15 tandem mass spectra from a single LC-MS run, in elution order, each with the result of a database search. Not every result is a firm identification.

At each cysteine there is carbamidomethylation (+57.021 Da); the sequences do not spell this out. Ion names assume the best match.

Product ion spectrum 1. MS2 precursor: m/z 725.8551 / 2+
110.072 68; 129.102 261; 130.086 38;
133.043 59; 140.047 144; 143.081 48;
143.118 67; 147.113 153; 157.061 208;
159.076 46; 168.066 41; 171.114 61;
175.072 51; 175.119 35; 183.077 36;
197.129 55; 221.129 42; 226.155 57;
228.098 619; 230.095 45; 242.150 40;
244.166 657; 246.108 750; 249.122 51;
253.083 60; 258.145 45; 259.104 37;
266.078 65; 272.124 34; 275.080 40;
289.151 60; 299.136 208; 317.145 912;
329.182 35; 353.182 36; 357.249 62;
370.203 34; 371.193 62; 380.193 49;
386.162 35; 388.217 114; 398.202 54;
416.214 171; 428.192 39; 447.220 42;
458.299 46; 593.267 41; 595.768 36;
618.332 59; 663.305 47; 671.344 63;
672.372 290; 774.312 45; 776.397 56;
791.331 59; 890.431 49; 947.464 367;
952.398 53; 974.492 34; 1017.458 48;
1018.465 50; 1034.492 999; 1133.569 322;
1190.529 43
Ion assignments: y1 +K 147.11, y2 +P 244.17, y3 +L 357.25, y4 +T 458.30, y5 +C 618.33, y7 +SA 776.40, y8 +N 890.43, y9 +G 947.46, y10 +S 1034.49, y11 +V 1133.57, b2 +SS 175.07, b3 +A 246.11, b4 +A 317.15, b5 +V 416.21, y1-H2O 129.10, y1-NH3 130.09, y2-H2O 226.16, y7-NH3 2+ 380.19, y10-NH3 1017.46, b2-H2O 157.06, b3-H2O 228.10, b4-H2O 299.14, b5-H2O 398.20, a4 289.15, a5 388.22, internal-AA 143.08, internal-AV-CO 143.12, internal-SA 159.08, internal-AV 171.11, internal-AAV 242.15, internal-AVS 258.15, internal-SGN 259.10, internal-SAAV 329.18, imm. C(cam) 133.04, y10-NH3 isotope 1018.47
Peptide: SSAAVSGNSACTLPK with an M+1 precursor
Assignment confidence: 99%
Lower-ranked matches: none in contention
Molecular formula: C58H100N18O23S | Calculated monoisotopic mass: 1448.6929 Da | Neutral mass: 1449.696 Da (M+1 peak)

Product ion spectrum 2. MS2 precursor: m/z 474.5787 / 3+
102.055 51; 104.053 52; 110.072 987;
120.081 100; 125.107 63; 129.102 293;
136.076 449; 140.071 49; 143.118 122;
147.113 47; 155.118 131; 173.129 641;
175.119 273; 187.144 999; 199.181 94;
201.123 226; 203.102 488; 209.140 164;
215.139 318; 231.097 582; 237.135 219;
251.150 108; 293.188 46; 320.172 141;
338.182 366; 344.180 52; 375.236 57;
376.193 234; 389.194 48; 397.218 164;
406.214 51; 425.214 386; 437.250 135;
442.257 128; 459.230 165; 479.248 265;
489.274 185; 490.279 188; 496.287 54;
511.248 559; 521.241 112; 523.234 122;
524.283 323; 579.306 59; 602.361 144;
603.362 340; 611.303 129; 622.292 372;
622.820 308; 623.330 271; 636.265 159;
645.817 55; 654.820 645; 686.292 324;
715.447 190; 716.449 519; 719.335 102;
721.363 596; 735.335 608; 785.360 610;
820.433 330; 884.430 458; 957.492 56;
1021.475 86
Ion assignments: y1 +R 175.12, y3 +SN 376.19, y4 +M(+15.99) 523.23, y5 +Y 686.29, y6 +V 785.36, y7 +V 884.43, y8 +H 1021.48, y8 2+ 511.25, y10 2+ +SL 611.30, y11 2+ +S 654.82, b2 +LS 201.12, y4-CH4SO 459.23, y5-CH4SO 622.29, y6-CH4SO 721.36, y7-CH4SO 820.43, y8-CH4SO 957.49, y8-CH4SO 2+ 479.25, y10-CH4SO 2+ 579.31, y11-CH4SO 2+ 622.82, y11-H2O 2+ 645.82, a2 173.13, internal-SLH-H2O 320.17, internal-SLH 338.18, internal-SSLH 425.21, internal-SLHV 437.25, imm. M 104.05, imm. H 110.07, imm. Y 136.08
Peptide: LSSLHVVYM(+15.99)SNR
Assignment confidence: 75%
Lower-ranked matches: none in contention
Neutral mass: 1420.714 Da

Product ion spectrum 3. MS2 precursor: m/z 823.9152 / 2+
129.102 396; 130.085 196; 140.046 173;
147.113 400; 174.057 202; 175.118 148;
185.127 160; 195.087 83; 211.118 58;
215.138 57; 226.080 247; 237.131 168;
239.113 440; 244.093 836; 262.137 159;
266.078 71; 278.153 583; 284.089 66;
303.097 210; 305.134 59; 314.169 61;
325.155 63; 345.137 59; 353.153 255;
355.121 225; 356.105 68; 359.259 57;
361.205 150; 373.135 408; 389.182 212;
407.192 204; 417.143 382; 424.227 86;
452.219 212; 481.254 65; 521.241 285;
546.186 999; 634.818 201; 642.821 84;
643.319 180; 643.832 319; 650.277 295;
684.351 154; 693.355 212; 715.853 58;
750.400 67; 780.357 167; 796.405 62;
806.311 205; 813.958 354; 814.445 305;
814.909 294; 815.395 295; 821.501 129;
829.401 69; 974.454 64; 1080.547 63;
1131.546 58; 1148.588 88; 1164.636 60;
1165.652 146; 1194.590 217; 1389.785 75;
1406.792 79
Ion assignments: y1 +K 147.11, y2 +D 262.14, y3 +V 361.21, y9 1080.55, y10 +N 1194.59, y12 2+ +HV 715.85, b4 353.15, b5 +V 452.22, y1-H2O 129.10, y1-NH3 130.09, a5 424.23
Peptide: GGTHVNYVTDQIVDK with an M+1 precursor
Assignment confidence: 99%
Lower-ranked matches: none in contention
Molecular formula: C71H112N20O25 | Calculated monoisotopic mass: 1644.8107 Da | Neutral mass: 1645.816 Da (M+1 peak)

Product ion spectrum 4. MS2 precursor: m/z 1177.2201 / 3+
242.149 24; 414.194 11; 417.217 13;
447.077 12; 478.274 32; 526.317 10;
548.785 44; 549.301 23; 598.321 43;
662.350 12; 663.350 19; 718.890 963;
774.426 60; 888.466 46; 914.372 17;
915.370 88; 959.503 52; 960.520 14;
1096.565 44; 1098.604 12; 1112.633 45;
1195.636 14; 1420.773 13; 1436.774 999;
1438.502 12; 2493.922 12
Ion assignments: -
Peptide: unidentified
Neutral mass: 3528.638 Da

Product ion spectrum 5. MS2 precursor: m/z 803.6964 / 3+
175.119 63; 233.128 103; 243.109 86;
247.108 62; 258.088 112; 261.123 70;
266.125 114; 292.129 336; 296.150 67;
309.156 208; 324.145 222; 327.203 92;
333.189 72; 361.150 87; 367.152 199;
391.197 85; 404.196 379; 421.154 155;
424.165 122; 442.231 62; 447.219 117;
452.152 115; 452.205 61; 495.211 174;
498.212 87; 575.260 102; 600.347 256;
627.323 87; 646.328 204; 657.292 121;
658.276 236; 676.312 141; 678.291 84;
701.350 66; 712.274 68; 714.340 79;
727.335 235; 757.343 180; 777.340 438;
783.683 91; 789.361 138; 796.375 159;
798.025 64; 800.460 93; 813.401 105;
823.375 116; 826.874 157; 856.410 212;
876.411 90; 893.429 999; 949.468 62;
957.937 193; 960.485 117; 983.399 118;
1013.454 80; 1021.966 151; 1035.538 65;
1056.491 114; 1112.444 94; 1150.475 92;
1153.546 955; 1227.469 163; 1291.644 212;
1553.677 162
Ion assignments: y3 +PCK 404.20, y5 +GN 575.26, y6 +T 676.31, y7 +F 823.38, y8 +C 983.40, y9 +E 1112.44, y10 +D 1227.47, y11 2+ +K 678.29, y13 +PT 1553.68, y13 2+ 777.34, y14 2+ +V 826.87, y15 2+ +V 876.41, y16 2+ +Y 957.94, y17 2+ +Q 1021.97, y18 3+ +H 727.34, b2 +(+43.01)-WH 367.15, b3 +Q 495.21, b4 +Y 658.28, b5 +V 757.34, b6 +V 856.41, y17-NH3 2+ 1013.45, precursor-NH3 3+ 798.03, internal-PTK 327.20, internal-QYV 391.20, internal-PTKD 442.23
Peptide: (+43.01)-WHQYVVPTKDECFTGNPCK
Assignment confidence: 85%
Lower-ranked matches: none in contention
Molecular formula: C106H153N29O32S2 | Calculated monoisotopic mass: 2408.0678 Da | Neutral mass: 2408.067 Da

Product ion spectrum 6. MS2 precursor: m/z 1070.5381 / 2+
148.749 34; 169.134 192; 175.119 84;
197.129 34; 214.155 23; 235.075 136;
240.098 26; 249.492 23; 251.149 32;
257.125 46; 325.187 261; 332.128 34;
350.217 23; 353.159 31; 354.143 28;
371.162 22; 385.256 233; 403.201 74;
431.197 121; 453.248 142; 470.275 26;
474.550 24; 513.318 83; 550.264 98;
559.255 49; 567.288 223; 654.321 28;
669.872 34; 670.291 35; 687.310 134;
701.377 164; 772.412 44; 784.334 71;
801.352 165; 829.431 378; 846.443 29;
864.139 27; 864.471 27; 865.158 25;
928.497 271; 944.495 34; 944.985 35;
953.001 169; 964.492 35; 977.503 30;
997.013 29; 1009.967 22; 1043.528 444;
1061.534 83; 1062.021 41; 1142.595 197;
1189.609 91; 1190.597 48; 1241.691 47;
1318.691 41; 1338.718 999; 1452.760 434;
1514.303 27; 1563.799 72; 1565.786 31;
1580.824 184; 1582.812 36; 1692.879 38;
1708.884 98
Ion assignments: y1 +R 175.12, y3 +PL 385.26, y4 +Q 513.32, y6 +GM 701.38, y7 +A 772.41, y8 +G 829.43, y9 +V 928.50, y10 +D 1043.53, y11 +V 1142.60, y13 +PV 1338.72, y13 2+ 669.87, y14 +N 1452.76, y15 +Q 1580.82, y16 +Q 1708.88, y18 2+ +PV 953.00, b2 +M(+15.99)S 235.08, b3 +P 332.13, b4 +V 431.20, b5 +Q 559.26, b6 +Q 687.31, b7 +N 801.35, y15-NH3 1563.80, y16-NH3 2+ 846.44, y18-NH3 2+ 944.50, b6-NH3 670.29, b7-NH3 784.33, a4 403.20, precursor-NH3 2+ 1061.53, internal-PV-CO 169.13, internal-PV 197.13, internal-QQ 257.13, internal-PVQ 325.19, internal-PVQQ 453.25, internal-PVQQN 567.29
Peptide: M(+15.99)SPVQQNPVVDVGAGMQPLR with an M+1 precursor
Assignment confidence: 99%
Lower-ranked matches: none in contention
Molecular formula: C90H151N27O29S2 | Calculated monoisotopic mass: 2138.0612 Da | Neutral mass: 2139.062 Da (M+1 peak)

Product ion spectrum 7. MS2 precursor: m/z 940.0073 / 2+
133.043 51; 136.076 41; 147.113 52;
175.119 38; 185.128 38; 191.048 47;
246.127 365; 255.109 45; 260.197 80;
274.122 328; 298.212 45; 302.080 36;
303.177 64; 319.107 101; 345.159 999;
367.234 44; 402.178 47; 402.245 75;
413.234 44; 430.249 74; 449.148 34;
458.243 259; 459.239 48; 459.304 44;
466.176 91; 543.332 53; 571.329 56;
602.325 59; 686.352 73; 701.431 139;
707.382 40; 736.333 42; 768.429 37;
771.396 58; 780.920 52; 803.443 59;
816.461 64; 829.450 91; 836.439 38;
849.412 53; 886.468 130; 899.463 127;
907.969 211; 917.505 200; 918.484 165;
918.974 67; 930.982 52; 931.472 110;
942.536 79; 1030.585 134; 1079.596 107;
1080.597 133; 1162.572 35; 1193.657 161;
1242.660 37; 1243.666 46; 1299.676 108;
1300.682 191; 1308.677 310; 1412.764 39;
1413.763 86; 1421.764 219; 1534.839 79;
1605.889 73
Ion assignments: y1 +K 147.11, y2 +L 260.20, y6 701.43, y7 +N(+0.98) 816.46, y8 +T 917.51, y9 +L 1030.59, y10 +Y 1193.66, y11 +D 1308.68, y12 +L 1421.76, y13 +L 1534.84, y14 +A 1605.89, y14 2+ 803.44, b2 +CL 274.12, b3 +A 345.16, b4 +L 458.24, b5 +L 571.33, b6 +D 686.35, b7 +Y 849.41, a1 133.04, a2 246.13, a4 430.25, a5 543.33, internal-LA 185.13, internal-LAL 298.21, imm. Y 136.08
Peptide: CLALLDYLTN(+0.98)NKAQLK
Assignment confidence: 95%
Lower-ranked matches: none in contention
Molecular formula: C83H139N21O26S | Calculated monoisotopic mass: 1877.9921 Da | Neutral mass: 1878.000 Da

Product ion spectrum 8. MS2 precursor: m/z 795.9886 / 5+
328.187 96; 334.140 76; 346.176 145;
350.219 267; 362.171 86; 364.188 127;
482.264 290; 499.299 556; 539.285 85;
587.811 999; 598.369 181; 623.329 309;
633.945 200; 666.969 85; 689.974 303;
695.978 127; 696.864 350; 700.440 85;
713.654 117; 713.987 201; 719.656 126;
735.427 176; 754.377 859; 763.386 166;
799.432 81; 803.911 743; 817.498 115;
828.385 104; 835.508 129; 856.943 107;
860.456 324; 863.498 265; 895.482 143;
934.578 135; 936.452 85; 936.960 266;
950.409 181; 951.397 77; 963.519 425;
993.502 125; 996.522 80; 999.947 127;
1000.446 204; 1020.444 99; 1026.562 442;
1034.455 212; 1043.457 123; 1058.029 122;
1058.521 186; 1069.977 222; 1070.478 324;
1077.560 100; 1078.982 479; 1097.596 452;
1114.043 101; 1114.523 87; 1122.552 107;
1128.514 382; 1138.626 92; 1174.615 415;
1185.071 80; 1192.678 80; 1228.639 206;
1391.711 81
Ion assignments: y5 499.30, y6 +V 598.37, y7 +H 735.43, y9 +PM 963.52, y9 2+ 482.26, y10 +N 1077.56, y10 2+ 539.29, y11 +P 1174.62, y11 2+ 587.81, y12 2+ +A 623.33, y13 2+ +F 696.86, y14 2+ +D 754.38, y15 2+ +V 803.91, y16 2+ +L 860.46, b3 +IHV 350.22, b7 828.39, b9 +GD 1000.45, b17 2+ 950.41, b17 3+ 633.95, b18 2+ +V 999.95, b18 3+ 666.97, b19 2+ +S 1043.46, b19 3+ 695.98, b20 2+ +A 1078.98, b20 3+ 719.66, b19-H2O 2+ 1034.46, b20-H2O 2+ 1069.98, b20-NH3 2+ 1070.48, internal-LVD 328.19, internal-DFA 334.14, internal-VDF 362.17
Peptide: IHVTFDDGDKVSHDMSDVSAVLVDFAPNPMHVPVGAR with an M+1 precursor
Assignment confidence: 99%
Lower-ranked matches: none in contention
Molecular formula: C174H268N48O55S2 | Calculated monoisotopic mass: 3973.9091 Da | Neutral mass: 3974.907 Da (M+1 peak)

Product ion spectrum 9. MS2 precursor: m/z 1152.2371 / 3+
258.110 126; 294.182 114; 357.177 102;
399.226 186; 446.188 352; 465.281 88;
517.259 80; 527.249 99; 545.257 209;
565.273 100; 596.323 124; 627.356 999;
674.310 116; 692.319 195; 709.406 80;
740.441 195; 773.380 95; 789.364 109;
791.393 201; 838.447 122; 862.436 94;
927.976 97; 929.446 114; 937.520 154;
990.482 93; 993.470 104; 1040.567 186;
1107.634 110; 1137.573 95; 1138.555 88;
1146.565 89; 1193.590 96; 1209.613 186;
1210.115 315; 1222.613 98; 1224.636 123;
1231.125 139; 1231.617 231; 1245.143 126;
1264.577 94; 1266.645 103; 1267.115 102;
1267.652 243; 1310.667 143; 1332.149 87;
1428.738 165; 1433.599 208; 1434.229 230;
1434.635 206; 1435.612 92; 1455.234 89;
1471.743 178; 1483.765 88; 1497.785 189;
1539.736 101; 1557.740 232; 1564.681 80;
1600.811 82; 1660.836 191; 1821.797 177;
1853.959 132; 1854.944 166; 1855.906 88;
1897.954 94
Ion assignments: y2 +FK 294.18, y13 1600.81, y16 +PSI 1897.95, y21 2+ 1231.62, y22 2+ +A 1267.12, b4 446.19, b5 +V 545.26, b6 +F 692.32, b7 +V 791.39, b9 +MA 993.47, b14 1557.74, y21-H2O 2+ 1222.61, b5-H2O 527.25, b6-H2O 674.31, b7-H2O 773.38, b14-H2O 1539.74, a5 517.26, precursor-NH3 3+ 1146.57, internal-QEV 357.18, internal-GIVE 399.23, internal-PHSKD 565.27
Peptide: TSQEVFVMAPHSKDPSIQGFCGIVEIM(+15.99)K(+27.99)FK
Assignment confidence: 20%
Lower-ranked matches: TSQEVFVMAPHSKDPS(+27.99)IQGFCGIVEIM(+15.99)KFK (prob. 10%)
Neutral mass: 3453.689 Da

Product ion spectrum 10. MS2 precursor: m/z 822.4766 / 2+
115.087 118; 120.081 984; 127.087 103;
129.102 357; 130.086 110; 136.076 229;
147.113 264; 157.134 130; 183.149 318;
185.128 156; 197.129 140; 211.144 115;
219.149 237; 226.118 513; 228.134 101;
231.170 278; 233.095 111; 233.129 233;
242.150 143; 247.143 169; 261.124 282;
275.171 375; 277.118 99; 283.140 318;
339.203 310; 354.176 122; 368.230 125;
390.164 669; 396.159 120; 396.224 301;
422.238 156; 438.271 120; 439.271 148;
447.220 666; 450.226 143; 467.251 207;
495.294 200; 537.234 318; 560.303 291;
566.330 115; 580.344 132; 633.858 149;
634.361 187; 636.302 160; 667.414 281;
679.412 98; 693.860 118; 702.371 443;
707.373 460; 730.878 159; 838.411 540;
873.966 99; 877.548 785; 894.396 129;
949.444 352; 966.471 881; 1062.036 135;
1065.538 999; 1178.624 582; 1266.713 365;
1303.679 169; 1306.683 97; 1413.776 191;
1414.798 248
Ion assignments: y2 +VI 231.17, b6 667.41, b8 +PI 877.55, b11 +PYE 1266.71, b11 2+ 633.86, b12 +F 1413.78, imm. F 120.08, imm. Y 136.08, b11 2+ isotope 634.36
Peptide: KPVTLQPIPYEFVI
Assignment confidence: 65%
Lower-ranked matches: none in contention
Neutral mass: 1642.939 Da

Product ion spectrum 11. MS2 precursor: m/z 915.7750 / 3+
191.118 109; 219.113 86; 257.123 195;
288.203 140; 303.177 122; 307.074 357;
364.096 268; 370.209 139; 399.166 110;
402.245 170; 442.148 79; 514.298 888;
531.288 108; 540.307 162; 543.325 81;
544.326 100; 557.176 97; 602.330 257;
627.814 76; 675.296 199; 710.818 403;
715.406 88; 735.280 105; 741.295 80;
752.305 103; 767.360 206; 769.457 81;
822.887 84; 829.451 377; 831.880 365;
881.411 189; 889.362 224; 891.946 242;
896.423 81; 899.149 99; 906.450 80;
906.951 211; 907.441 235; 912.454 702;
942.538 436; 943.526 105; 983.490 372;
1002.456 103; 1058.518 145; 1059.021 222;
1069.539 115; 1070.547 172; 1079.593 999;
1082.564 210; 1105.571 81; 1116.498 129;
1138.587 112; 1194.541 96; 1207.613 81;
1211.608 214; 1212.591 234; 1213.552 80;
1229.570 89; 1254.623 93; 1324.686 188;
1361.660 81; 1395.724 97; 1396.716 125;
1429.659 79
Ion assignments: y2 +LR 288.20, y4 +PE 514.30, y7 +PWD 912.45, y8 +A 983.49, y9 +V 1082.56, y10 +E 1211.61, y11 +I 1324.69, y12 +A 1395.72, b5 557.18, b7 +AI 741.30, b12 2+ 675.30, b13 2+ +A 710.82, b14 2+ +I 767.36, b15 2+ +E 831.88, b16 2+ +V 881.41, b15-H2O 2+ 822.89, internal-PWD 399.17, y12 isotope 1396.72
Peptide: GDCHSAIEQLTHAIEVAPWDPELR with an M+1 precursor
Assignment confidence: 90%
Lower-ranked matches: none in contention
Molecular formula: C119H182N34O39S | Calculated monoisotopic mass: 2743.3024 Da | Neutral mass: 2744.303 Da (M+1 peak)

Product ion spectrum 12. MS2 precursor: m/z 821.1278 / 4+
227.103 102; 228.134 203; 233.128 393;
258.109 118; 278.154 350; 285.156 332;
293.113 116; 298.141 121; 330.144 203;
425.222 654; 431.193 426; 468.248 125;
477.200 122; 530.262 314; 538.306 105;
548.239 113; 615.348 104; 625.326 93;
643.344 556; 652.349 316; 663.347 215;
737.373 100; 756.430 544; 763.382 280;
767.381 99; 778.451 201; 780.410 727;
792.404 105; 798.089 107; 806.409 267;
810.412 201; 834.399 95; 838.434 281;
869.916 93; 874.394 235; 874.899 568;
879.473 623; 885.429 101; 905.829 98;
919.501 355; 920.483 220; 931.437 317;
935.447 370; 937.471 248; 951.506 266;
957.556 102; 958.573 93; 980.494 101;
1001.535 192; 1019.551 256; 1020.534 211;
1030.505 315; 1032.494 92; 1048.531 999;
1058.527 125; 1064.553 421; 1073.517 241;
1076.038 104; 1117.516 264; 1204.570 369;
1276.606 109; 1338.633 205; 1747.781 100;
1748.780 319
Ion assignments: y2 +MK 278.15, y3 +F 425.22, y4 +I 538.31, y5 +N 652.35, y6 +Q 780.41, y7 +V 879.47, y9 +GQ 1064.55, y11 +NC 1338.63, b6 643.34, b7 +L 756.43, b8 +Y 919.50, b9 +E 1048.53, y6-NH3 763.38, b6-H2O 625.33, a6 615.35, a9 1020.53, internal-EP 227.10, internal-QV 228.13, internal-GQV 285.16, internal-YE 293.11, internal-PAFD 431.19, internal-EPYS 477.20, internal-PAFDV 530.26, internal-PYSEA 548.24
Peptide: IPAFDVLYEPYSEACGENCGQVQNIFMK with an M+2 precursor
Assignment confidence: 90%
Lower-ranked matches: none in contention
Molecular formula: C145H215N35O46S3 | Calculated monoisotopic mass: 3278.4723 Da | Neutral mass: 3280.482 Da (M+2 peak)

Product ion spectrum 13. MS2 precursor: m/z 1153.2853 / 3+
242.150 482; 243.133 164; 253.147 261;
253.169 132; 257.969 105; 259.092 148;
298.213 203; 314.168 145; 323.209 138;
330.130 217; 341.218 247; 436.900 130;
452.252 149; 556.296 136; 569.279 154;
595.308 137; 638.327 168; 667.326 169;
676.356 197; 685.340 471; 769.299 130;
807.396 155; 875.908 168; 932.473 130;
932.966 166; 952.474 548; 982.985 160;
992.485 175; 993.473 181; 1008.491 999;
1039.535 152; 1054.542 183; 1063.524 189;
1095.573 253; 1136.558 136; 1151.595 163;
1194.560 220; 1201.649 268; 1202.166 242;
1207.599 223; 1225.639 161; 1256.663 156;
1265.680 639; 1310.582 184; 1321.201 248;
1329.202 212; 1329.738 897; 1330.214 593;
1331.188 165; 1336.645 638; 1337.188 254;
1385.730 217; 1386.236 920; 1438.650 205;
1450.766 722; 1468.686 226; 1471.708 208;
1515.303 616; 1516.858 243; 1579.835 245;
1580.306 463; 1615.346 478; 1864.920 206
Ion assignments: y6 676.36, y7 +M 807.40, y9 +NA 992.49, y10 +A 1063.52, y11 +M 1194.56, y13 +Q(+0.98)D 1438.65, y17 1864.92, y17 2+ 932.97, y20 2+ +LLV 1095.57, y22 2+ +VI 1201.65, y23 2+ +Q 1265.68, y25 2+ +LQ 1386.24, y26 2+ +E 1450.77, y27 2+ +E 1515.30, y28 2+ +E 1579.84, y29 2+ +A 1615.35, b3 +LLA 298.21, b5 +EE 556.30, b6 +E 685.34, b9 +LQQ 1054.54, y23-H2O 2+ 1256.66, y24-NH3 2+ 1321.20, b6-H2O 667.33, internal-LQ 242.15, internal-EL 243.13, internal-EE 259.09, internal-AEE 330.13, internal-QVI 341.22
Peptide: LLAEEELQQVILLVIANKQ(+0.98)DMANAMTASEIR with an M+2 precursor
Assignment confidence: 35%
Lower-ranked matches: LLAEEELQQVILLVIAN(+0.98)KQDMANAMTASEIR with an M+2 precursor (prob. 35%); LLAEEELQQVILLVIANKQDMANAMTASEIR with an M+3 precursor (prob. 20%)
Neutral mass: 3456.834 Da (M+2 peak)

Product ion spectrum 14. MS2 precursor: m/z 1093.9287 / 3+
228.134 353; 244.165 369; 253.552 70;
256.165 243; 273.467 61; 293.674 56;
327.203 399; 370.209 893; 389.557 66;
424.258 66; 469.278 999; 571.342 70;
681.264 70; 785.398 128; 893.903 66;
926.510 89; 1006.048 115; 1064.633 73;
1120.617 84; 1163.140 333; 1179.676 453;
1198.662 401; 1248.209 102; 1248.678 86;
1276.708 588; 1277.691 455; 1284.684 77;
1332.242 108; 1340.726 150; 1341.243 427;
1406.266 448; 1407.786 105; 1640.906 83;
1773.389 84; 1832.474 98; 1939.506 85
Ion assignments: y2 +PK 244.17, y5 +VEV 571.34, y11 1179.68, y15 1640.91, y19 2+ 1006.05, y22 2+ +SQV 1163.14, y23 2+ +A 1198.66, y24 2+ +V 1248.21, y25 2+ +G 1276.71, y26 2+ +Q 1340.73, y27 2+ +M 1406.27, b2 +(+43.01)-VL 256.17, b3 +N 370.21, b4 +V 469.28, b7 +MQG 785.40, y17-NH3 2+ 926.51, y26-NH3 2+ 1332.24, internal-LN 228.13, internal-LNV 327.20
Peptide: (+43.01)-VLNVMQGVASQVAALDLGYKPGVQNIVEVPK
Assignment confidence: 35%
Lower-ranked matches: none in contention
Neutral mass: 3278.764 Da

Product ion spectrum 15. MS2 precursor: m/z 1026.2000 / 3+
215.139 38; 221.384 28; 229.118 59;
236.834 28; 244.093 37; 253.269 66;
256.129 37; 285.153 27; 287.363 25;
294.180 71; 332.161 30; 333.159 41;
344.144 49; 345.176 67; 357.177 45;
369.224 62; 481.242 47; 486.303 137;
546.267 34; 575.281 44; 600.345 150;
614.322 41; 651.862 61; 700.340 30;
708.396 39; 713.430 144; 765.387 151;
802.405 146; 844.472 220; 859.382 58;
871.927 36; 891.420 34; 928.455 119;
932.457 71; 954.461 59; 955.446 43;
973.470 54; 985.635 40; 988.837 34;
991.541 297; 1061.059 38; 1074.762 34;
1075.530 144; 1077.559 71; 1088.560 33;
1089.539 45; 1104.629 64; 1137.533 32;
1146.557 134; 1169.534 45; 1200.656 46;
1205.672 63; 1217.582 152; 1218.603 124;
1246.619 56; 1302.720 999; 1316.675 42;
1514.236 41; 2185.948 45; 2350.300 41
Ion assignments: y4 486.30, y5 +N 600.35, y6 +I 713.43, y7 +M 844.47, y8 +F 991.54, y9 +L 1104.63, y10 +T 1205.67, y11 +P 1302.72, y11 2+ 651.86, y12 2+ +I 708.40, b2 +DL 229.12, b3 +D 344.14, b9 859.38, b10-H2O 954.46, b10-NH3 955.45, internal-TL 215.14, internal-EN 244.09, internal-NGL 285.15, internal-LEN 357.18
Peptide: DLDSGSNGLIGFQLENIPTLFMINPLTR with an M+1 precursor
Assignment confidence: 85%
Lower-ranked matches: none in contention
Molecular formula: C137H219N35O43S | Calculated monoisotopic mass: 3074.5747 Da | Neutral mass: 3075.578 Da (M+1 peak)

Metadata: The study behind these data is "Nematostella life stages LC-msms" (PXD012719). The sample analysed here came from Nematostella vectensis. Protein digestion was performed with trypsin. Precursors were fragmented using HCD; instrument: Q Exactive.